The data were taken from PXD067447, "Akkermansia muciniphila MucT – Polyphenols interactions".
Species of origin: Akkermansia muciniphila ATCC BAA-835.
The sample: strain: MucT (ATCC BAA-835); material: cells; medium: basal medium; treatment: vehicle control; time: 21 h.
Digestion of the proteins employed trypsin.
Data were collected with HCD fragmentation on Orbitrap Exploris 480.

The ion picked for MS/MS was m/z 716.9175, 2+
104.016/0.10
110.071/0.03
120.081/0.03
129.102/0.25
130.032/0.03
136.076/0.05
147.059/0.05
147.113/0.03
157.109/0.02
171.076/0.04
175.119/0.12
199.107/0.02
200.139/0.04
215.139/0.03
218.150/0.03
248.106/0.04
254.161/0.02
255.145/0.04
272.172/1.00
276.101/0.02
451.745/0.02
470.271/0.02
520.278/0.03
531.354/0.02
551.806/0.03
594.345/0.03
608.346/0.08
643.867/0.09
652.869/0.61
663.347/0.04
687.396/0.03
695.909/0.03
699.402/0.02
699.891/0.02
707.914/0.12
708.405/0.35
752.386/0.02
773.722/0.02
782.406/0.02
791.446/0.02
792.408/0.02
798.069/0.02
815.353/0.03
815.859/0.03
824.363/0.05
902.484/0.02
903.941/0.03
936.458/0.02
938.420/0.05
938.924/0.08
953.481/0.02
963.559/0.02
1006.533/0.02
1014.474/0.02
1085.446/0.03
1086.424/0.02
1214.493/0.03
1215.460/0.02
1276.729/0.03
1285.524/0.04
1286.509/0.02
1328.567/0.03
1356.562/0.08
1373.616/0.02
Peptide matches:
1. RLAERFESLLAK, 0.99
Formula: C64H109N19O18; Backbone bonds with an ion: 6 of 11; Species: Akkermansia muciniphila; Residues the ladder does not order: L2-E4, R5-E7, S8-L9
Matched peaks:
708.405 → precursor-NH3(2+)
129.102 → y1-H2O
707.914 → precursor-H2O(2+)
643.867 → b11(2+)
608.346 → b10(2+)
200.139 → y2-H2O
147.113 → y1
218.150 → y2
120.081 → Imm-F
551.806 → b9(2+)
1276.729 → y11
963.559 → y8
531.354 → y5
470.271 → b4
902.484 → b7
451.745 → b7(2+)